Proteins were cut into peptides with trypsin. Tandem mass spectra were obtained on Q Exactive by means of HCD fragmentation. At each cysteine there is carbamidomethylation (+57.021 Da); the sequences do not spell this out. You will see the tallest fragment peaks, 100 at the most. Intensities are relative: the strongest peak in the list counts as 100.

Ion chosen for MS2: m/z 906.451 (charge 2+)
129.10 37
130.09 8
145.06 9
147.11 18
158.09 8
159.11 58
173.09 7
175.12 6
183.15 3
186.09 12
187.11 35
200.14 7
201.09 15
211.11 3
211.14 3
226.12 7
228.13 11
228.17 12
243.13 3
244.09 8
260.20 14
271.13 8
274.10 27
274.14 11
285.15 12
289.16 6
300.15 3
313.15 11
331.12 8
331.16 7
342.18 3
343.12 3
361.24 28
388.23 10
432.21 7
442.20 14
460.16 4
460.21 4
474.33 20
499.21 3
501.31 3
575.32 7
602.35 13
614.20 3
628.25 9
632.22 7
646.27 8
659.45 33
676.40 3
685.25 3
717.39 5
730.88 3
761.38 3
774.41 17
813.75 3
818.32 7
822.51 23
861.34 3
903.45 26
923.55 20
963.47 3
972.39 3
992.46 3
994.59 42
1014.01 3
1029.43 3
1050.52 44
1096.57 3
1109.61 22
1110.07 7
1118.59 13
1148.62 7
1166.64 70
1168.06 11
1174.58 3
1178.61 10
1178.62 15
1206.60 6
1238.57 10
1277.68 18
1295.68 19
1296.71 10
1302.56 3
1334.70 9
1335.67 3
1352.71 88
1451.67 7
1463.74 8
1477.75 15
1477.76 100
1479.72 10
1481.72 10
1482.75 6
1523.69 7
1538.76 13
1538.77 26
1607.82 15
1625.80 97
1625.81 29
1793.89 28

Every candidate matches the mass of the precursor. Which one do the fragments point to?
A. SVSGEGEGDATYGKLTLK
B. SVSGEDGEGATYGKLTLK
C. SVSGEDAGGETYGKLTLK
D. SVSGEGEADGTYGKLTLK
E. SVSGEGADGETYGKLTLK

Option A.

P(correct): 99%
Peak assignments: 1625.80 -> y(16)+ | 1352.71 -> y(13)+ | 1166.64 -> y(11)+ | 159.11 -> a(2)+ | 994.59 -> y(9)+ | 129.10 -> y(1)-H2O+ | 187.11 -> b(2)+ | 659.45 -> y(6)+ | 361.24 -> y(3)+ | 274.10 -> int SGE | 1538.77 -> y(15)+ | 822.51 -> y(7)+ | 1109.61 -> y(10)+ | 474.33 -> y(4)+ | 923.55 -> y(8)+ | 1295.68 -> y(12)+ | 1277.68 -> y(12)-H2O+ | 147.11 -> y(1)+ | 260.20 -> y(2)+ | 313.15 -> b(4)-H2O+ | 274.14 -> b(3)+ | 628.25 -> b(7)-H2O+ | 1334.70 -> y(13)-H2O+ | 145.06 -> int SG | 646.27 -> b(7)+ | 1463.74 -> y(14)-H2O+ | 331.12 -> int SGEG | 244.09 -> int GEG | 130.09 -> y(1)-NH3+ | 1451.67 -> b(15)+ | 1148.62 -> y(11)-H2O+ | 173.09 -> int AT | 818.32 -> b(9)+ | 331.16 -> b(4)+ | 499.21 -> b(6)-H2O+ | 972.39 -> b(11)-H2O+ | 1335.67 -> y(13)-NH3+